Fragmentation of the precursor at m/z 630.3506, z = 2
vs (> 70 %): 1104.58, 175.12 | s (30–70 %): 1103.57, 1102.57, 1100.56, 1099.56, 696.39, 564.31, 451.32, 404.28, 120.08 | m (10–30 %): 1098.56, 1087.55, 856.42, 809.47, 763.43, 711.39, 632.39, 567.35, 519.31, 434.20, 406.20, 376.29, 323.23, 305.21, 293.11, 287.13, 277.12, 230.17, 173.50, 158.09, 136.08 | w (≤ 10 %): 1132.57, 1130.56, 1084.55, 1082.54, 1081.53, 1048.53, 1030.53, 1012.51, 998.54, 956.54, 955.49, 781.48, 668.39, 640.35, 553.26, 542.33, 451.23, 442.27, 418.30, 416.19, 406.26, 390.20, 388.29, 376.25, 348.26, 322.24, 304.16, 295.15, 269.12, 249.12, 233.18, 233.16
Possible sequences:
1. (tmtpro)-VYELFER (prob. 0.99)
Elemental formula: C53[13C]7H91N11[15N]2O16 | Theoretical neutral mass: 1258.6882 Da | Precursor mass error: -1.3 ppm | Bond coverage: 6 of 6 | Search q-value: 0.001 | Source protein: Spliceosome associated factor 3, U4/U6 recycling protein (Sart3, D3ZAS8) | Location: 168-174
Annotated peaks: immonium F 120.08; immonium Y 136.08; y1-NH3 158.09; y1 175.12; y2-NH3 287.13; y2 304.16; tag ion 305.21; a1 376.29; int(ELF) 390.20; b1 404.28; int(YEL) 406.20; y3-NH3 434.20; y3 451.23; int(YELF) 553.26; y4 564.31; b2 567.35; a3 668.39; b3 696.39; a4 781.48; b4 809.47; y6 856.42; b5 956.54

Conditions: Source organism: Rattus norvegicus. Experimental condition: material: whole brain. The proteins had been digested by trypsin. These are HCD spectra acquired on Orbitrap Fusion.